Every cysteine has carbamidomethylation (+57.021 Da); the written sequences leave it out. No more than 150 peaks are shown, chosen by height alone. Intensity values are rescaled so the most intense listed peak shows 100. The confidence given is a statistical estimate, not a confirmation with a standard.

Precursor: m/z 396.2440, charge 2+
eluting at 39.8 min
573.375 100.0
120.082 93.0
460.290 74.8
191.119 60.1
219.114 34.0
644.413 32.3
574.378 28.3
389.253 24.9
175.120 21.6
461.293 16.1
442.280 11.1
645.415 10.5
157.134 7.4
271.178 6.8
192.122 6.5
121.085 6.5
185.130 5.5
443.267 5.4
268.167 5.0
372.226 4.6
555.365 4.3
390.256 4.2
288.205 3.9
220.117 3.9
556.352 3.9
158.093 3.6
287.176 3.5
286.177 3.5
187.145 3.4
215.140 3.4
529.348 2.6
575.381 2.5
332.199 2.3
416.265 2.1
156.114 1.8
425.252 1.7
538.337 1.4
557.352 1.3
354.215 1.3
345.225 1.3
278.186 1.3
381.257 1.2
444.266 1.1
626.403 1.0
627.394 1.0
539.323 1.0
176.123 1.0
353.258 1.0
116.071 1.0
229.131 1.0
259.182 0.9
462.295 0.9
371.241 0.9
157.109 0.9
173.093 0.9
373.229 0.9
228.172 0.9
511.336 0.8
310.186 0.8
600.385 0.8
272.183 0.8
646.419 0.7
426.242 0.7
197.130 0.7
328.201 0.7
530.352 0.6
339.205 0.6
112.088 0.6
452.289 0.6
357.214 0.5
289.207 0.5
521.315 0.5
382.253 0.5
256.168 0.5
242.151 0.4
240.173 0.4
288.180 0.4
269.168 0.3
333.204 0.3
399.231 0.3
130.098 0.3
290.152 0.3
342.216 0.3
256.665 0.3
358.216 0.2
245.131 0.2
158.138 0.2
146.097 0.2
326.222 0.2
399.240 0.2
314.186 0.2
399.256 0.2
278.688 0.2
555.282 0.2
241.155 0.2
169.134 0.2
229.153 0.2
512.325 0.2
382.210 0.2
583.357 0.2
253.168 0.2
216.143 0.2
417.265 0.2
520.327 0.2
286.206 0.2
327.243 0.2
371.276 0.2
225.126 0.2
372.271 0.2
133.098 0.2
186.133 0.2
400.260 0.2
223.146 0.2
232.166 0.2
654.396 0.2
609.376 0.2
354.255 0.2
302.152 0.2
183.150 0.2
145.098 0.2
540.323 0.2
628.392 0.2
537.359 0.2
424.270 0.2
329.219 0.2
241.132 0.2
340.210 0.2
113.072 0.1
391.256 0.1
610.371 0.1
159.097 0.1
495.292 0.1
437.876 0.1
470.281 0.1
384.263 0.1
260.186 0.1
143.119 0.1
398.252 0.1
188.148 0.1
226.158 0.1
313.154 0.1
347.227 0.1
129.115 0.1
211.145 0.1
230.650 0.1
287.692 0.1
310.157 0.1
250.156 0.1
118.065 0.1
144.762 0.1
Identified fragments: {"175.120": "y1 +R", "288.205": "y2 +L", "389.253": "y3 +T", "460.290": "y4 +A", "230.650": "y4²⁺", "573.375": "y5 +I", "644.413": "y6 +A", "219.114": "b2 +FA", "332.199": "b3 +I", "157.109": "y1-H2O", "158.093": "y1-NH3", "271.178": "y2-NH3", "371.241": "y3-H2O", "372.226": "y3-NH3", "442.280": "y4-H2O", "443.267": "y4-NH3", "555.365": "y5-H2O", "556.352": "y5-NH3", "278.186": "y5-H2O²⁺", "626.403": "y6-H2O", "314.186": "b3-H2O", "191.119": "a2", "145.098": "internal AT-CO", "157.134": "internal AI-CO", "173.093": "internal AT", "185.130": "internal AI", "187.145": "internal TL-CO", "197.130": "internal TL-H2O", "215.140": "internal TL", "256.168": "internal AIA", "268.167": "internal IAT-H2O", "286.177": "internal IAT", "357.214": "internal AIAT", "112.088": "imm. R-NH3", "120.082": "imm. F", "129.115": "imm. R", "121.085": "imm. F 13C", "158.138": "internal AI-CO 13C", "159.097": "y1-NH3 13C", "176.123": "y1 13C", "186.133": "internal AI 13C", "188.148": "internal TL-CO 13C", "192.122": "a2 13C", "216.143": "internal TL 13C", "220.117": "b2 13C", "269.168": "internal IAT-H2O 13C", "272.183": "y2-NH3 13C", "278.688": "y5-H2O²⁺ 13C", "289.207": "y2 13C", "333.204": "b3 13C", "358.216": "internal AIAT 13C", "373.229": "y3-NH3 13C", "390.256": "y3 13C", "391.256": "y3 13C2", "444.266": "y4-NH3 13C", "461.293": "y4 13C", "462.295": "y4 13C2", "557.352": "y5-NH3 13C", "574.378": "y5 13C", "575.381": "y5 13C2", "645.415": "y6 13C", "646.419": "y6 13C2"}
Call: FAIATLR - high, 99%
Theoretical neutral mass: 790.4701 Da
Mass error: +4.2 ppm
Intensity explained: 94%
Bonds covered: 6 of 6
From protein: Cytochrome P450 2A7 (CYP2A7, P20853)
Protein positions: 130-136
Observed mass: 790.473 Da

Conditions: The analysed material came from Homo sapiens. The proteins underwent trypsin digestion. Ions fragmented via HCD.